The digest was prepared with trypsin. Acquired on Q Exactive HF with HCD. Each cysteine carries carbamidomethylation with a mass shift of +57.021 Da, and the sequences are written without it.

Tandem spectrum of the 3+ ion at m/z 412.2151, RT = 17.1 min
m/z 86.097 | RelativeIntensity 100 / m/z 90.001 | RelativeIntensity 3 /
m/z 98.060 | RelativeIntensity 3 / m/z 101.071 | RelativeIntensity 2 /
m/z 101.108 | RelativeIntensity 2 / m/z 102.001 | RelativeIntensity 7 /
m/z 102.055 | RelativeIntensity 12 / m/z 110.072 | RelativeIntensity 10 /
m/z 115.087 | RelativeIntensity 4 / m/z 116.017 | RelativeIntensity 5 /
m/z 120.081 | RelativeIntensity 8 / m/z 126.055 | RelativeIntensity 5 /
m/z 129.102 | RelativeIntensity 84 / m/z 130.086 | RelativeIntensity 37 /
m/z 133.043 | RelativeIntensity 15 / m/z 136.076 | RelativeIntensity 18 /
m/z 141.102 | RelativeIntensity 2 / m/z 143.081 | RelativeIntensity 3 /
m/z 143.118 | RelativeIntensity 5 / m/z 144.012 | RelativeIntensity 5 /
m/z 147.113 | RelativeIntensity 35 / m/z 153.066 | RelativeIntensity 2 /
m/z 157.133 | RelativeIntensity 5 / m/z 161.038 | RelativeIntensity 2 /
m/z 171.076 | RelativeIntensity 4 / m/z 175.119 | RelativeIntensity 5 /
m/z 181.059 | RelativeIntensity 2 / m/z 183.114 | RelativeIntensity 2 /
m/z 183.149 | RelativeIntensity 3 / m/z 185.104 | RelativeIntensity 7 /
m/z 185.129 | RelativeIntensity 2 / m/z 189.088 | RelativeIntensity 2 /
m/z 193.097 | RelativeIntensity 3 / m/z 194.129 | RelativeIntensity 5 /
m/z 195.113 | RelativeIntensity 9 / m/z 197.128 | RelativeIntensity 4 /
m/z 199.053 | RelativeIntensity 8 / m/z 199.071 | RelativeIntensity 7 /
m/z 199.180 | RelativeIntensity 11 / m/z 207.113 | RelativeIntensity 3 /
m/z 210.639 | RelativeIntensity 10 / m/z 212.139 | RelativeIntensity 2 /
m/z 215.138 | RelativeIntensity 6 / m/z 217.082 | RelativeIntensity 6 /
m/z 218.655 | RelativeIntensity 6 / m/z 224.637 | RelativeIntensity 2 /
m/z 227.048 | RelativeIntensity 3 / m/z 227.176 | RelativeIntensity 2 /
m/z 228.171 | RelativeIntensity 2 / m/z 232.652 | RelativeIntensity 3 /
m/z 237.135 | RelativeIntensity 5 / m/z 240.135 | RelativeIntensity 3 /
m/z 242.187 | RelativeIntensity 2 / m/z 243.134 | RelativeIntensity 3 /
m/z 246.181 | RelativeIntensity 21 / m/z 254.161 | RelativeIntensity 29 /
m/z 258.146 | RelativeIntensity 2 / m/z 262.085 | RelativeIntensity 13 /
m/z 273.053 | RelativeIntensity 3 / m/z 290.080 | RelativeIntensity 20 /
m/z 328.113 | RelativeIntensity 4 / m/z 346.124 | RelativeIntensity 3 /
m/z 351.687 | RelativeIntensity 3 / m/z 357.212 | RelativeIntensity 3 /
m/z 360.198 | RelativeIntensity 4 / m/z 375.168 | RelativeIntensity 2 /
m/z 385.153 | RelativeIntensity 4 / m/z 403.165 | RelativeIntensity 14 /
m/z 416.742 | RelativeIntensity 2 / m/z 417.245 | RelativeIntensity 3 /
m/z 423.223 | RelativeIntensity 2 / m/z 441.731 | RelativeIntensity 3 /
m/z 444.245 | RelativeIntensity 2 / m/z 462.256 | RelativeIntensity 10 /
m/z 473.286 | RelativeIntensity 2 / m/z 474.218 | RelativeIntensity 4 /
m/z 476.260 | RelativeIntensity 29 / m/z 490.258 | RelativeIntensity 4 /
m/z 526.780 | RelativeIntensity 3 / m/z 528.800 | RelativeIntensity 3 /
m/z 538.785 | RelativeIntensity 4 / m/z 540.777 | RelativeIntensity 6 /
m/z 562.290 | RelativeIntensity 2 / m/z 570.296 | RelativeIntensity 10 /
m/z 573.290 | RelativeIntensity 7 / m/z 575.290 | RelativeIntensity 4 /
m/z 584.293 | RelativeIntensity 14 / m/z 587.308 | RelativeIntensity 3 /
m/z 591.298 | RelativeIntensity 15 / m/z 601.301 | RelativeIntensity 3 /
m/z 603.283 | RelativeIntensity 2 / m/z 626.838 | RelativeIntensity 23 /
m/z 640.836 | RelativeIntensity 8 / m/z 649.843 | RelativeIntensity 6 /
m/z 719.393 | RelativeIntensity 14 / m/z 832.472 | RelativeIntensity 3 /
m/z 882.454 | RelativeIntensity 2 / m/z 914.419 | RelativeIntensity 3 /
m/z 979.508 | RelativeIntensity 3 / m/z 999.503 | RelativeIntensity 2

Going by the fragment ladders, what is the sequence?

A neutral mass of 1233.623 Da follows from the precursor at m/z 412.2151 with charge 3+.

y ions in order from the C-terminus, measured from water plus a proton (19.018):
y1 147.113: +128.095 = K
y2 246.181: +99.068 = V
y4 462.256: +216.075 = possibly D + T, or E + S (order not shown)
y5 591.298: +129.042 = E
y6 719.393: +128.095 = K
y7 832.472: +113.079 = L/I
From the end of the y ladder to the whole peptide (MH+): 402.16 = an unread stretch

The b series is read from the N-terminus and starts from a proton (1.007):
b2 290.080: +289.073 = possibly C(+57.02) + E (order not shown)
b3 403.165: +113.085 = L/I

That gives <gap 289.073>LLKE<gap 216.075>VK; these steps do not settle the rest. L stands for leucine or isoleucine, which have the same mass.

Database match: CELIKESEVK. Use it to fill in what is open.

Gap 289.073 -> C(+57.02)E (289.073)
Gap 216.075 -> SE (216.075)
The peptide's calculated mass is 1233.627 Da.

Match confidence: 90%
Peak labels: 86.097 L/I immonium, 101.108 K immonium, 102.055 E immonium, 129.102 y1-H2O, 130.086 y1-NH3, 133.043 a1, 147.113 y1, 228.171 y2-H2O, 246.181 y2, 262.085 a2, 290.080 b2, 328.113 int ESE-H2O, 346.124 int ESE, 351.687 y6-NH3++, 357.212 y3-H2O, 360.198 y6++, 375.168 a3, 385.153 b3-H2O, 403.165 b3, 416.742 y7++, 444.245 y4-H2O, 462.256 y4, 473.286 y8++, 474.218 int KESE, 528.800 y9-H2O++, 573.290 y5-H2O, 591.298 y5, 719.393 y6, 832.472 y7